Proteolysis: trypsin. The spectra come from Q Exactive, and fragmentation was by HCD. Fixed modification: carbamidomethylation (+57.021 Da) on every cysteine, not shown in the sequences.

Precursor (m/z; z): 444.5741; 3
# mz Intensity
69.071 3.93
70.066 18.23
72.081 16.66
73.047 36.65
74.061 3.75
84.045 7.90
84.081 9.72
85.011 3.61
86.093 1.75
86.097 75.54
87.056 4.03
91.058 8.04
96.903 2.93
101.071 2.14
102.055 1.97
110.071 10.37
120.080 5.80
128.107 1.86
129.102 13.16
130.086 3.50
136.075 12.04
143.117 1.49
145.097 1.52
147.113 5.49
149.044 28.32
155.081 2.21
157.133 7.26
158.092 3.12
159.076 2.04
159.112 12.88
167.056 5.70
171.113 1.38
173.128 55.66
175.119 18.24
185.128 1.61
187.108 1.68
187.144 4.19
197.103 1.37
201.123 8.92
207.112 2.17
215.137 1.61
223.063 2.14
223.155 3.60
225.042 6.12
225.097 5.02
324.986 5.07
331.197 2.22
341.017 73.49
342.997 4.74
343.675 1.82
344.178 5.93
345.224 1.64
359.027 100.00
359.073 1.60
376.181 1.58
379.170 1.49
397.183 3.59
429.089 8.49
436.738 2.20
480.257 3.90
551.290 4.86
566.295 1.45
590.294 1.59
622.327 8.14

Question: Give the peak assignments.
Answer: 175.12: y1, 480.26: y4, 551.29: y5, 622.33: y6, 436.74: y8++, 566.30: y11++, 201.12: b2, 158.09: y1-NH3, 173.13: a2, 397.18: ATSH internal, 74.06: imm(T), 86.10: imm(L/I), 110.07: imm(H), 136.08: imm(Y)

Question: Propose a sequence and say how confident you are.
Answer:
- SIATSHIAAAAYR (confidence 95%)

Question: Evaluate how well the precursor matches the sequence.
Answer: Calc. m/z 444.5737, error +0.8 ppm.

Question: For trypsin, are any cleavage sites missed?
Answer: No missed sites.